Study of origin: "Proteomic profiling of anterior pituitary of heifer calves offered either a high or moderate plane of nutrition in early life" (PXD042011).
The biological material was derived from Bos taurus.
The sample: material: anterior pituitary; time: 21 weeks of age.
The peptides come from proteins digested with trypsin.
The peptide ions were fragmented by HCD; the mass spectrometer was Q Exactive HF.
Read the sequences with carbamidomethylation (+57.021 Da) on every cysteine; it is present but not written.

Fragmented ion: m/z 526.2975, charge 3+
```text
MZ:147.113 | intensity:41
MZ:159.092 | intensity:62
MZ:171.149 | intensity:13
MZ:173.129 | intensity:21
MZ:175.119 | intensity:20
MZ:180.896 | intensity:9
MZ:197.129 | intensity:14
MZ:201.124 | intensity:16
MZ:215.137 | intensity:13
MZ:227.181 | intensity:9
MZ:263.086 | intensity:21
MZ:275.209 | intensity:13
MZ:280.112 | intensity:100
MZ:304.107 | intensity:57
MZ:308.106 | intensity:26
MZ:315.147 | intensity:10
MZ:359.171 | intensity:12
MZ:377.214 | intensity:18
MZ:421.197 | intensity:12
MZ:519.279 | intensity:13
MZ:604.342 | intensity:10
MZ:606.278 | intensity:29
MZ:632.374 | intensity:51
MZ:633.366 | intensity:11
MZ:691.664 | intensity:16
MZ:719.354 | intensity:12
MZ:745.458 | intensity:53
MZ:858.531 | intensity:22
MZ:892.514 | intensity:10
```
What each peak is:
147.113: y1
275.209: y2
519.279: y4
858.531: y7
201.124: b2
719.354: b6
173.129: a2
315.147: int. WQ
159.092: imm(W)
Matches:
- LSGFWQLILDEKK - near certain, 99%
Modifications: none; Error: +2.9 ppm; Matched intensity: 29%; Bond coverage: 5 of 12; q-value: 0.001; Species: Bos taurus; Measured neutral mass: 1575.871 Da